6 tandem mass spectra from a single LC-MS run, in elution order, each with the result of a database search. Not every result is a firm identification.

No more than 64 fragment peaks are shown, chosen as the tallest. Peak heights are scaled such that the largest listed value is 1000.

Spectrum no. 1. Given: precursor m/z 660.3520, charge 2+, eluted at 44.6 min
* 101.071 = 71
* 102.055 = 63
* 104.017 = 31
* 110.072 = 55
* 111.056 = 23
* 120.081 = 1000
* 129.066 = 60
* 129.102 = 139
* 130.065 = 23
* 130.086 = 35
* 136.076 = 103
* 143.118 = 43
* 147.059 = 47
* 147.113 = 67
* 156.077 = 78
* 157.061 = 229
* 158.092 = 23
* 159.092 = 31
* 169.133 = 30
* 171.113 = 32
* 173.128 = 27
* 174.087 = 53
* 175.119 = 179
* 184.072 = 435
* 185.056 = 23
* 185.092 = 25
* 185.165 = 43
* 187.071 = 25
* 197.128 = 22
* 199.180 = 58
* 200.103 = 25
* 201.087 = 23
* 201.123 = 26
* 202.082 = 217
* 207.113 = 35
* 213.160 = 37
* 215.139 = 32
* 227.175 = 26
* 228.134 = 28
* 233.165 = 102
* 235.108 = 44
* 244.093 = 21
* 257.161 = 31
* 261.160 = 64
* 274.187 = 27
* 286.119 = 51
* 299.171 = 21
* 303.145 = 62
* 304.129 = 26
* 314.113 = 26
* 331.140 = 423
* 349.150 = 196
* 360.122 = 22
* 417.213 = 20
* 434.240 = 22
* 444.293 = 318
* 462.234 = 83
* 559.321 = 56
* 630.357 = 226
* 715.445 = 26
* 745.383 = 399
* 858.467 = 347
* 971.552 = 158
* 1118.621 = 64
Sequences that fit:
1) [Carbamidomethyl]-GSFLIDADGLVR (prob. 70%)
Labelled peaks:
* 101.071 = 71 <none>
* 102.055 = 63 <none>
* 104.017 = 31 <none>
* 110.072 = 55 <none>
* 111.056 = 23 <none>
* 120.081 = 1000 <immonium F>
* 129.066 = 60 <none>
* 129.102 = 139 <none>
* 130.065 = 23 <none>
* 130.086 = 35 <none>
* 136.076 = 103 <none>
* 143.118 = 43 <internal GL-CO>
* 147.059 = 47 <none>
* 147.113 = 67 <none>
* 156.077 = 78 <none>
* 157.061 = 229 <none>
* 158.092 = 23 <y1-NH3>
* 159.092 = 31 <none>
* 169.133 = 30 <none>
* 171.113 = 32 <internal GL>
* 173.128 = 27 <none>
* 174.087 = 53 <a2>
* 175.119 = 179 <y1>
* 184.072 = 435 <b2-H2O>
* 185.056 = 23 <none>
* 185.092 = 25 <none>
* 185.165 = 43 <internal LV-CO>
* 187.071 = 25 <internal DA>
* 197.128 = 22 <none>
* 199.180 = 58 <internal LI-CO>
* 200.103 = 25 <none>
* 201.087 = 23 <none>
* 201.123 = 26 <none>
* 202.082 = 217 <b2>
* 207.113 = 35 <internal SF-CO>
* 213.160 = 37 <internal LV>
* 215.139 = 32 <none>
* 227.175 = 26 <internal LI>
* 228.134 = 28 <none>
* 233.165 = 102 <internal FL-CO>
* 235.108 = 44 <internal SF>
* 244.093 = 21 <internal ADG>
* 257.161 = 31 <y2-NH3>
* 261.160 = 64 <internal FL>
* 274.187 = 27 <y2>
* 286.119 = 51 <none>
* 299.171 = 21 <none>
* 303.145 = 62 <none>
* 304.129 = 26 <none>
* 314.113 = 26 <none>
* 331.140 = 423 <b3-H2O>
* 349.150 = 196 <b3>
* 360.122 = 22 <none>
* 417.213 = 20 <none>
* 434.240 = 22 <a4>
* 444.293 = 318 <y4>
* 462.234 = 83 <b4>
* 559.321 = 56 <y5>
* 630.357 = 226 <y6>
* 715.445 = 26 <none>
* 745.383 = 399 <y7>
* 858.467 = 347 <y8>
* 971.552 = 158 <y9>
* 1118.621 = 64 <y10>

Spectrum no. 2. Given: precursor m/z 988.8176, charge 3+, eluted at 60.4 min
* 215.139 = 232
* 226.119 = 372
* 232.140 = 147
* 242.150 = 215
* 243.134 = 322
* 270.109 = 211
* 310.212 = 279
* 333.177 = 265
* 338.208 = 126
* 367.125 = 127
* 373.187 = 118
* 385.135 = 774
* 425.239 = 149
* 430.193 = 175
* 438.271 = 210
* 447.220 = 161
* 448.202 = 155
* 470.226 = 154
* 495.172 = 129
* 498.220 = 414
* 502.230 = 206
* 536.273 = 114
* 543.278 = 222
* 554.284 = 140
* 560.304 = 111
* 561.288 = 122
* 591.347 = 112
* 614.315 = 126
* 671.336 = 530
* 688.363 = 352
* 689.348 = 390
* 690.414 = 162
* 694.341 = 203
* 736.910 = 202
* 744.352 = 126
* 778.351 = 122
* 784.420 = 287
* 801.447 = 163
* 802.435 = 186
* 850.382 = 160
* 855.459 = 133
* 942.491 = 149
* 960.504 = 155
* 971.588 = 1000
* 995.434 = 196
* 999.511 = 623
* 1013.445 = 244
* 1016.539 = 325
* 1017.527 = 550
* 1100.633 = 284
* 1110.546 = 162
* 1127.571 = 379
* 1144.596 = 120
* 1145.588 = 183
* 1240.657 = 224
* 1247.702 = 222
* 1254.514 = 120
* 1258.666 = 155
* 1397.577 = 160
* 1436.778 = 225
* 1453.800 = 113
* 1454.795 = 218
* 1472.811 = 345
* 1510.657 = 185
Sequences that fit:
1) ELLSEYDYPGDDLPVIQGSALGALN[Deamidated]GEK (prob. 55%)
Labelled peaks:
* 215.139 = 232 <a2>
* 226.119 = 372 <none>
* 232.140 = 147 <none>
* 242.150 = 215 <internal IQ>
* 243.134 = 322 <b2>
* 270.109 = 211 <internal PGD>
* 310.212 = 279 <internal LPV>
* 333.177 = 265 <y3>
* 338.208 = 126 <b3-H2O>
* 367.125 = 127 <none>
* 373.187 = 118 <none>
* 385.135 = 774 <internal PGDD>
* 425.239 = 149 <b4-H2O>
* 430.193 = 175 <y4-H2O>
* 438.271 = 210 <internal PVIQ>
* 447.220 = 161 <none>
* 448.202 = 155 <y4>
* 470.226 = 154 <none>
* 495.172 = 129 <internal SEYD>
* 498.220 = 414 <internal PGDDL>
* 502.230 = 206 <none>
* 536.273 = 114 <none>
* 543.278 = 222 <y5-H2O>
* 554.284 = 140 <b5-H2O>
* 560.304 = 111 <none>
* 561.288 = 122 <y5>
* 591.347 = 112 <none>
* 614.315 = 126 <y6-H2O>
* 671.336 = 530 <y7-H2O>
* 688.363 = 352 <none>
* 689.348 = 390 <y7>
* 690.414 = 162 <none>
* 694.341 = 203 <none>
* 736.910 = 202 <none>
* 744.352 = 126 <none>
* 778.351 = 122 <none>
* 784.420 = 287 <y8-H2O>
* 801.447 = 163 <none>
* 802.435 = 186 <y8>
* 850.382 = 160 <b7>
* 855.459 = 133 <y9-H2O>
* 942.491 = 149 <y10-H2O>
* 960.504 = 155 <y10>
* 971.588 = 1000 <none>
* 995.434 = 196 <b8-H2O>
* 999.511 = 623 <y11-H2O>
* 1013.445 = 244 <b8>
* 1016.539 = 325 <none>
* 1017.527 = 550 <y11>
* 1100.633 = 284 <none>
* 1110.546 = 162 <none>
* 1127.571 = 379 <y12-H2O>
* 1144.596 = 120 <none>
* 1145.588 = 183 <y12>
* 1240.657 = 224 <y13-H2O>
* 1247.702 = 222 <none>
* 1254.514 = 120 <none>
* 1258.666 = 155 <y13>
* 1397.577 = 160 <b12>
* 1436.778 = 225 <y15-H2O>
* 1453.800 = 113 <none>
* 1454.795 = 218 <y15>
* 1472.811 = 345 <none>
* 1510.657 = 185 <b13>

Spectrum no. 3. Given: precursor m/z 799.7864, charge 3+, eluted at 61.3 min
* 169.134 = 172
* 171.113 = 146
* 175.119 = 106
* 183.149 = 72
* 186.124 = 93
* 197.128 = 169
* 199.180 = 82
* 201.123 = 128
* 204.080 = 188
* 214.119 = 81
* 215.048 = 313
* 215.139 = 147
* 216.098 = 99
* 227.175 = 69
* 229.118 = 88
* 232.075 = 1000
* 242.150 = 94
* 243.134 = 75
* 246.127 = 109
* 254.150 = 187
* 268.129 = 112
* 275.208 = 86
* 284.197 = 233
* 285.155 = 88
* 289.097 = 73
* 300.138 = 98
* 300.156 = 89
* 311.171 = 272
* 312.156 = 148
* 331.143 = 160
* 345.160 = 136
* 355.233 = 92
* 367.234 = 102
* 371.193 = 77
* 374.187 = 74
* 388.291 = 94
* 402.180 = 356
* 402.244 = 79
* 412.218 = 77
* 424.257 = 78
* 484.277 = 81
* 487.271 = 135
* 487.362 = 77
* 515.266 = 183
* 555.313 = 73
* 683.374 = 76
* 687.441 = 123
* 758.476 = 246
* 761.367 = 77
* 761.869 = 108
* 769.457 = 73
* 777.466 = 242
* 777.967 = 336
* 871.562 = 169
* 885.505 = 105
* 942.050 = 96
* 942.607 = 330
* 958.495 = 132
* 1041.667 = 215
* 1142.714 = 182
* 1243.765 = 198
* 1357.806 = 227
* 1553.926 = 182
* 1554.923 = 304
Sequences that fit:
1) AC[Carbamidomethyl]IGIITN[Deamidated]PVNTTVAIAAEVLKK (prob. 95%)
Source protein: Malate dehydrogenase (mdh, B6EL39)
Location: 112-134
Labelled peaks:
* 169.134 = 172 <internal PV-CO>
* 171.113 = 146 <internal IG>
* 175.119 = 106 <none>
* 183.149 = 72 <none>
* 186.124 = 93 <internal VN-CO>
* 197.128 = 169 <internal PV>
* 199.180 = 82 <internal II-CO>
* 201.123 = 128 <internal TV>
* 204.080 = 188 <a2>
* 214.119 = 81 <internal VN>
* 215.048 = 313 <none>
* 215.139 = 147 <internal IT>
* 216.098 = 99 <internal NT>
* 227.175 = 69 <internal II>
* 229.118 = 88 <internal EV>
* 232.075 = 1000 <b2>
* 242.150 = 94 <none>
* 243.134 = 75 <none>
* 246.127 = 109 <none>
* 254.150 = 187 <none>
* 268.129 = 112 <none>
* 275.208 = 86 <y2>
* 284.197 = 233 <internal IGI>
* 285.155 = 88 <none>
* 289.097 = 73 <none>
* 300.138 = 98 <none>
* 300.156 = 89 <internal AEV>
* 311.171 = 272 <internal PVN>
* 312.156 = 148 <internal N[Deamidated]PV>
* 331.143 = 160 <internal C[Carbamidomethyl]IG>
* 345.160 = 136 <b3>
* 355.233 = 92 <internal VAIA>
* 367.234 = 102 <none>
* 371.193 = 77 <internal AAEV>
* 374.187 = 74 <a4>
* 388.291 = 94 <y3>
* 402.180 = 356 <b4>
* 402.244 = 79 <none>
* 412.218 = 77 <internal PVNT>
* 424.257 = 78 <none>
* 484.277 = 81 <none>
* 487.271 = 135 <a5>
* 487.362 = 77 <y4>
* 515.266 = 183 <b5>
* 555.313 = 73 <none>
* 683.374 = 76 <none>
* 687.441 = 123 <y6>
* 758.476 = 246 <y7>
* 761.367 = 77 <none>
* 761.869 = 108 <none>
* 769.457 = 73 <none>
* 777.466 = 242 <y15²⁺>
* 777.967 = 336 <y15²⁺+i>
* 871.562 = 169 <y8>
* 885.505 = 105 <y17²⁺>
* 942.050 = 96 <y18²⁺>
* 942.607 = 330 <y9>
* 958.495 = 132 <none>
* 1041.667 = 215 <y10>
* 1142.714 = 182 <y11>
* 1243.765 = 198 <y12>
* 1357.806 = 227 <y13>
* 1553.926 = 182 <y15>
* 1554.923 = 304 <y15+i>

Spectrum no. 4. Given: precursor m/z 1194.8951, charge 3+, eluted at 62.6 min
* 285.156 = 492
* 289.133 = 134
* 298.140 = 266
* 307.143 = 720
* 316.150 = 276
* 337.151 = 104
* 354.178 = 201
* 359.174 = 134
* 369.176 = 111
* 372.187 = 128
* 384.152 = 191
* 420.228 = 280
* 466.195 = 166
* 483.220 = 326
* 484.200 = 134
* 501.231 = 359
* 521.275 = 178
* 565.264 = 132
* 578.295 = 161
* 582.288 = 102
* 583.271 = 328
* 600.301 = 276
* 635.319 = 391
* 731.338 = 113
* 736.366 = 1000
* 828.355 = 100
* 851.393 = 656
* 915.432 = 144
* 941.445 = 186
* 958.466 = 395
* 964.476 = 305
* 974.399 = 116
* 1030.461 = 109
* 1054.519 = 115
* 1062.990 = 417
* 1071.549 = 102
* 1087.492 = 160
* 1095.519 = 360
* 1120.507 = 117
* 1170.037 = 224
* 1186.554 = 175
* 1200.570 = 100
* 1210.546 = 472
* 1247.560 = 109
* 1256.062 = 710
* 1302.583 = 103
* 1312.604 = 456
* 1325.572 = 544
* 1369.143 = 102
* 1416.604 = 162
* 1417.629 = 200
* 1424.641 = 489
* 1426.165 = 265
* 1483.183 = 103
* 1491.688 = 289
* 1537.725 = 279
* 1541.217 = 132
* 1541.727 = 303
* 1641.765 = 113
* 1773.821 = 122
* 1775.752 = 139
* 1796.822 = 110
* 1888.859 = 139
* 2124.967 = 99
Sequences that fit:
1) ANVSEVMNLIGDVDGRDC[Carbamidomethyl]VIVDDMIDTGGTLC[Carbamidomethyl]K isolated at M+1 (prob. 99%)
Source protein: Ribose-phosphate pyrophosphokinase (prs, B6EHH1)
Location: 216-248
Labelled peaks:
* 285.156 = 492 <b3>
* 289.133 = 134 <y2-H2O>
* 298.140 = 266 <internal VSE-H2O>
* 307.143 = 720 <y2>
* 316.150 = 276 <internal VSE>
* 337.151 = 104 <none>
* 354.178 = 201 <b4-H2O>
* 359.174 = 134 <internal MNL>
* 369.176 = 111 <none>
* 372.187 = 128 <b4>
* 384.152 = 191 <none>
* 420.228 = 280 <y3>
* 466.195 = 166 <none>
* 483.220 = 326 <b5-H2O>
* 484.200 = 134 <b5-NH3>
* 501.231 = 359 <b5>
* 521.275 = 178 <y4>
* 565.264 = 132 <none>
* 578.295 = 161 <y5>
* 582.288 = 102 <b6-H2O>
* 583.271 = 328 <b6-NH3>
* 600.301 = 276 <b6>
* 635.319 = 391 <y6>
* 731.338 = 113 <b7>
* 736.366 = 1000 <y7>
* 828.355 = 100 <b8-NH3>
* 851.393 = 656 <y8>
* 915.432 = 144 <none>
* 941.445 = 186 <b9-NH3>
* 958.466 = 395 <b9>
* 964.476 = 305 <y9>
* 974.399 = 116 <none>
* 1030.461 = 109 <none>
* 1054.519 = 115 <b10-NH3>
* 1062.990 = 417 <y19²⁺>
* 1071.549 = 102 <b10>
* 1087.492 = 160 <none>
* 1095.519 = 360 <y10>
* 1120.507 = 117 <y20²⁺>
* 1170.037 = 224 <y21²⁺>
* 1186.554 = 175 <b22²⁺>
* 1200.570 = 100 <none>
* 1210.546 = 472 <y11>
* 1247.560 = 109 <none>
* 1256.062 = 710 <y23²⁺>
* 1302.583 = 103 <none>
* 1312.604 = 456 <y24²⁺>
* 1325.572 = 544 <y12>
* 1369.143 = 102 <y25²⁺>
* 1416.604 = 162 <none>
* 1417.629 = 200 <none>
* 1424.641 = 489 <y13>
* 1426.165 = 265 <y26²⁺>
* 1483.183 = 103 <y27-NH3²⁺>
* 1491.688 = 289 <y27²⁺>
* 1537.725 = 279 <y14>
* 1541.217 = 132 <y28²⁺>
* 1541.727 = 303 <y28²⁺+i>
* 1641.765 = 113 <none>
* 1773.821 = 122 <none>
* 1775.752 = 139 <none>
* 1796.822 = 110 <y16>
* 1888.859 = 139 <none>
* 2124.967 = 99 <y19>

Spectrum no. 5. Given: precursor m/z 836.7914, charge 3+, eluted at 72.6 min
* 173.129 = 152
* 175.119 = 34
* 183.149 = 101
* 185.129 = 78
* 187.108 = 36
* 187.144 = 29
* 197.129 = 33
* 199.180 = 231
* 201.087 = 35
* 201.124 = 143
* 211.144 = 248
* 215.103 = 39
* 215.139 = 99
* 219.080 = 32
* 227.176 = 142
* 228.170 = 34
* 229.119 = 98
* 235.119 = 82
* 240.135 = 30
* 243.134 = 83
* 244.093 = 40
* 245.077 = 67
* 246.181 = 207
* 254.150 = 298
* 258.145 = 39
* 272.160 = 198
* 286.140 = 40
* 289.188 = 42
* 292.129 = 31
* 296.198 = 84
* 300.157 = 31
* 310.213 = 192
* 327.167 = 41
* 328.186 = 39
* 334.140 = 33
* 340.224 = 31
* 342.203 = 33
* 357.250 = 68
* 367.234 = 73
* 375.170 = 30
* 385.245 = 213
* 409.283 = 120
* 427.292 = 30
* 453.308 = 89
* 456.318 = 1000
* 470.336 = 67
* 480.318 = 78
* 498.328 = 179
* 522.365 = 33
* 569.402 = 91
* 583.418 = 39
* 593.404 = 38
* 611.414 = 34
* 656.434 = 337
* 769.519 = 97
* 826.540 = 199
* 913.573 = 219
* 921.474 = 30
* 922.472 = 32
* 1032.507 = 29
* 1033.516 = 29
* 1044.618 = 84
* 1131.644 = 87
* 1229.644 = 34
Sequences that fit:
1) ASLLLLGM[Oxidation]GLDEFSMSGISIPLVK isolated at M+1 (prob. 99%)
Source protein: Phosphoenolpyruvate-protein phosphotransferase (ptsI, B6EJR1)
Location: 511-534
Labelled peaks:
* 173.129 = 152 <internal SL-CO>
* 175.119 = 34 <none>
* 183.149 = 101 <internal IP-CO>
* 185.129 = 78 <none>
* 187.108 = 36 <none>
* 187.144 = 29 <none>
* 197.129 = 33 <none>
* 199.180 = 231 <internal LL-CO>
* 201.087 = 35 <none>
* 201.124 = 143 <internal SL>
* 211.144 = 248 <internal IP>
* 215.103 = 39 <none>
* 215.139 = 99 <none>
* 219.080 = 32 <internal SM>
* 227.176 = 142 <internal LL>
* 228.170 = 34 <y2-H2O>
* 229.119 = 98 <internal LD>
* 235.119 = 82 <none>
* 240.135 = 30 <internal SGI-H2O>
* 243.134 = 83 <none>
* 244.093 = 40 <none>
* 245.077 = 67 <internal DE>
* 246.181 = 207 <y2>
* 254.150 = 298 <b3-H2O>
* 258.145 = 39 <internal SGI>
* 272.160 = 198 <b3>
* 286.140 = 40 <internal GLD>
* 289.188 = 42 <none>
* 292.129 = 31 <none>
* 296.198 = 84 <none>
* 300.157 = 31 <none>
* 310.213 = 192 <internal PLV>
* 327.167 = 41 <none>
* 328.186 = 39 <none>
* 334.140 = 33 <none>
* 340.224 = 31 <none>
* 342.203 = 33 <none>
* 357.250 = 68 <a4>
* 367.234 = 73 <b4-H2O>
* 375.170 = 30 <internal LGM[Oxidation]G>
* 385.245 = 213 <b4>
* 409.283 = 120 <none>
* 427.292 = 30 <internal SLLL>
* 453.308 = 89 <none>
* 456.318 = 1000 <y4>
* 470.336 = 67 <a5>
* 480.318 = 78 <b5-H2O>
* 498.328 = 179 <b5>
* 522.365 = 33 <none>
* 569.402 = 91 <y5>
* 583.418 = 39 <a6>
* 593.404 = 38 <b6-H2O>
* 611.414 = 34 <b6>
* 656.434 = 337 <y6>
* 769.519 = 97 <y7>
* 826.540 = 199 <y8>
* 913.573 = 219 <y9>
* 921.474 = 30 <none>
* 922.472 = 32 <none>
* 1032.507 = 29 <none>
* 1033.516 = 29 <none>
* 1044.618 = 84 <y10>
* 1131.644 = 87 <y11>
* 1229.644 = 34 <b12>

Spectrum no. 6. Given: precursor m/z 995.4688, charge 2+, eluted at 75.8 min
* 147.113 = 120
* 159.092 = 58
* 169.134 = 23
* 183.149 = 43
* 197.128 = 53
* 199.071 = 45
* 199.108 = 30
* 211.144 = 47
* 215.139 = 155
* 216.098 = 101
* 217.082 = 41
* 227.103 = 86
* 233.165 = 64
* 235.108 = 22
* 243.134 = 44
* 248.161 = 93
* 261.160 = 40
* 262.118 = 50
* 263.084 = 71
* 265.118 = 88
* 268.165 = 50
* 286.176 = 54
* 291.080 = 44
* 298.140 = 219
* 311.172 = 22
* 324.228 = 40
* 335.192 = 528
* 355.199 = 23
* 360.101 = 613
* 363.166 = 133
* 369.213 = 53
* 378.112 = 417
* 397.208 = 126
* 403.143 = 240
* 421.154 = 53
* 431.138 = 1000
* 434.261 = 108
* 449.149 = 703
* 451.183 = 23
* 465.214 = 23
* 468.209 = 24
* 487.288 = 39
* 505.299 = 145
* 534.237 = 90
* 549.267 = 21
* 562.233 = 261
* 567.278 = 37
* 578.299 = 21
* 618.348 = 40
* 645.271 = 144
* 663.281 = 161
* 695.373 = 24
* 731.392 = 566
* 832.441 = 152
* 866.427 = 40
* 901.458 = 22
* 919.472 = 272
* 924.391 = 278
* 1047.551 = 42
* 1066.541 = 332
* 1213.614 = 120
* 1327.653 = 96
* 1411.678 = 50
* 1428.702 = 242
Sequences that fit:
1) C[Pyro-carbamidomethyl]FSAITNFFSTPEAVSTK (prob. 75%)
Labelled peaks:
* 147.113 = 120 <y1>
* 159.092 = 58 <none>
* 169.134 = 23 <none>
* 183.149 = 43 <none>
* 197.128 = 53 <internal IT-H2O>
* 199.071 = 45 <none>
* 199.108 = 30 <internal TP>
* 211.144 = 47 <none>
* 215.139 = 155 <internal IT>
* 216.098 = 101 <internal TN>
* 217.082 = 41 <none>
* 227.103 = 86 <internal PE>
* 233.165 = 64 <none>
* 235.108 = 22 <internal FS>
* 243.134 = 44 <none>
* 248.161 = 93 <y2>
* 261.160 = 40 <none>
* 262.118 = 50 <internal NF>
* 263.084 = 71 <a2>
* 265.118 = 88 <none>
* 268.165 = 50 <internal AIT-H2O>
* 286.176 = 54 <internal AIT>
* 291.080 = 44 <b2>
* 298.140 = 219 <internal PEA>
* 311.172 = 22 <none>
* 324.228 = 40 <none>
* 335.192 = 528 <y3>
* 355.199 = 23 <none>
* 360.101 = 613 <b3-H2O>
* 363.166 = 133 <internal TNF>
* 369.213 = 53 <none>
* 378.112 = 417 <b3>
* 397.208 = 126 <internal PEAV>
* 403.143 = 240 <none>
* 421.154 = 53 <a4>
* 431.138 = 1000 <b4-H2O>
* 434.261 = 108 <y4>
* 449.149 = 703 <b4>
* 451.183 = 23 <none>
* 465.214 = 23 <none>
* 468.209 = 24 <none>
* 487.288 = 39 <y5-H2O>
* 505.299 = 145 <y5>
* 534.237 = 90 <a5>
* 549.267 = 21 <none>
* 562.233 = 261 <b5>
* 567.278 = 37 <none>
* 578.299 = 21 <none>
* 618.348 = 40 <none>
* 645.271 = 144 <b6-H2O>
* 663.281 = 161 <b6>
* 695.373 = 24 <none>
* 731.392 = 566 <y7>
* 832.441 = 152 <y8>
* 866.427 = 40 <none>
* 901.458 = 22 <y9-H2O>
* 919.472 = 272 <y9>
* 924.391 = 278 <b8>
* 1047.551 = 42 <none>
* 1066.541 = 332 <y10>
* 1213.614 = 120 <y11>
* 1327.653 = 96 <y12>
* 1411.678 = 50 <y13-NH3>
* 1428.702 = 242 <y13>

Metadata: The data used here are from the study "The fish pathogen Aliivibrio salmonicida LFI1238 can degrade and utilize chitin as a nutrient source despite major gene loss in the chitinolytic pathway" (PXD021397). The biological material was derived from Aliivibrio salmonicida LFI1238. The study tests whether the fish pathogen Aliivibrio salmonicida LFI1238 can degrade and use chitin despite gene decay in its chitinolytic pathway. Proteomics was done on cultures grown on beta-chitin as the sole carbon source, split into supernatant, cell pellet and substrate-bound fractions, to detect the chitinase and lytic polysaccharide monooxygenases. Recorded for this sample: strain: LFI1238; medium: minimal medium with 1% beta-chitin as sole carbon source; time: mid-exponential phase. For digestion, trypsin was used. Measured on Q Exactive (HCD).